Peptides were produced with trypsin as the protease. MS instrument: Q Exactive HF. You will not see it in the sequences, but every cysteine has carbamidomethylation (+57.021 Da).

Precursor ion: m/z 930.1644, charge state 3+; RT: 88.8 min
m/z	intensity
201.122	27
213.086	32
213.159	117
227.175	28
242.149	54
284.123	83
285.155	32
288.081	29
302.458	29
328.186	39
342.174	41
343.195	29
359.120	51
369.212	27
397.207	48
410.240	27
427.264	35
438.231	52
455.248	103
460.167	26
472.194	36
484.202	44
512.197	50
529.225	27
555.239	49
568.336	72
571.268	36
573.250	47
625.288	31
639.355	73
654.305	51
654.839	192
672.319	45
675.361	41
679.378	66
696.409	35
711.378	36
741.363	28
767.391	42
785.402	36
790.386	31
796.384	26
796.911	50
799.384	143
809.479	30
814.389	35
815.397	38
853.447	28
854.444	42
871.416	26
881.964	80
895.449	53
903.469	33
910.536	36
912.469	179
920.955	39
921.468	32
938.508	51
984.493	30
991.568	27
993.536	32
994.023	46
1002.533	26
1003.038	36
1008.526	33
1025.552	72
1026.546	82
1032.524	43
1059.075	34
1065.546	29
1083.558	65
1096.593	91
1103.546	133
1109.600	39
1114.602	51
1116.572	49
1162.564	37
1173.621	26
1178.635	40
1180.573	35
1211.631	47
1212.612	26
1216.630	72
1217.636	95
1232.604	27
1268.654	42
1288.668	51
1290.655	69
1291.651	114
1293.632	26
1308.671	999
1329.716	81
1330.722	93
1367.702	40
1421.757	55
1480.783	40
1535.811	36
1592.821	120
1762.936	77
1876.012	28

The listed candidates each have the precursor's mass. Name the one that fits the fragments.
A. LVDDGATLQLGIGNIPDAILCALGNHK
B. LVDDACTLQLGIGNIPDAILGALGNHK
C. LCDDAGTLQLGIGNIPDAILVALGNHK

Answer: A
Counting the matched b and y ions gives 32 for A, 5 for B and 1 for C.

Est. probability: 0.99
Interpreted peaks: 213.086 = int(PD); 213.159 = b2; 227.175 = int(IL); 242.149 = int(LQ); 284.123 = int(PDA); 285.155 = int(IGN); 288.081 = int(DDG); 328.186 = b3; 342.174 = int(GIGN); 343.195 = int(TLQ); 359.120 = int(DDGA); 397.207 = int(IPDA); 571.268 = b6; 639.355 = y6; 654.305 = b7-H2O; 654.839 = y12++; 672.319 = b7; 711.378 = y13++; 767.391 = b8-H2O; 785.402 = b8; 796.911 = y15++; 799.384 = y7; 853.447 = y16++; 881.964 = y17++; 895.449 = b9-H2O; 912.469 = y8; 938.508 = y18++; 993.536 = y19-H2O++; 994.023 = y19-NH3++; 1002.533 = y19++; 1003.038 = y19++ iso1; 1008.526 = b10-H2O; 1025.552 = y9; 1026.546 = b10; 1059.075 = y20++; 1065.546 = b11-H2O; 1083.558 = b11; 1096.593 = y10; 1109.600 = y21++; 1173.621 = y23++; 1178.635 = b12-H2O; 1211.631 = y11; 1288.668 = y25++; 1290.655 = y12-H2O; 1291.651 = y12-NH3; 1308.671 = y12; 1367.702 = b14; 1421.757 = y13; 1480.783 = b15; 1535.811 = y14; 1592.821 = y15; 1762.936 = y17; 1876.012 = y18
Likely co-fragmented peptide: QEDGVLIAEIDLNLCR, 2+, precursor 929.48. Ions: 529.225 = b5; 675.361 = y5; 790.386 = y6; 903.469 = y7; 1103.546 = y9; 1216.630 = y10; 1329.716 = y11